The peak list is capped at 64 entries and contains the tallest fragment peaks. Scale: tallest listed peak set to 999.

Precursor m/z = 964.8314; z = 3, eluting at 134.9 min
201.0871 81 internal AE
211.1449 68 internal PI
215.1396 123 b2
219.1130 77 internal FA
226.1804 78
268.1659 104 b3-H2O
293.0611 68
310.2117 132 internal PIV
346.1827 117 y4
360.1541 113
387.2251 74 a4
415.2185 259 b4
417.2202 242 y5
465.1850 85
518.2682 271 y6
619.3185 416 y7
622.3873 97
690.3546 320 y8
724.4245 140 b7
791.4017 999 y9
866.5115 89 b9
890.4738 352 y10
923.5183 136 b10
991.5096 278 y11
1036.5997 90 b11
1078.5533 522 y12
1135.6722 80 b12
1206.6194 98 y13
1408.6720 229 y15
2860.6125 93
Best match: ITAEPIVAAGLVFAMDSQSTVTATTAGGGR
Match confidence: confident, 99%
Runners-up: none
PTMs: none; Chemical formula: C124H206N34O43S; Theoretical neutral mass: 2891.4699 Da; Share of listed intensity explained: 91%; Cleavages seen: 18 of 29; From protein: Pyrrolo-quinoline quinone (Pden_2426, A1B4R9); Position in protein: 104-133; Organism: Paracoccus denitrificans; Precursor neutral mass: 2891.472 Da; Stretches of unproven order: I1-T2, A3-E4, P5-V7, F13-M15, D16-S17, G27-R30

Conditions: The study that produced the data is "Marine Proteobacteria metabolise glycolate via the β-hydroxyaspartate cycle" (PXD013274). The sample material stems from Paracoccus denitrificans PD1222. Experimental condition: strain: PD1222; material: cells; time: mid-exponential phase; extract: SDS lysate, tryptic peptides (SP3). The protease used was trypsin. Instrument of acquisition: Q Exactive.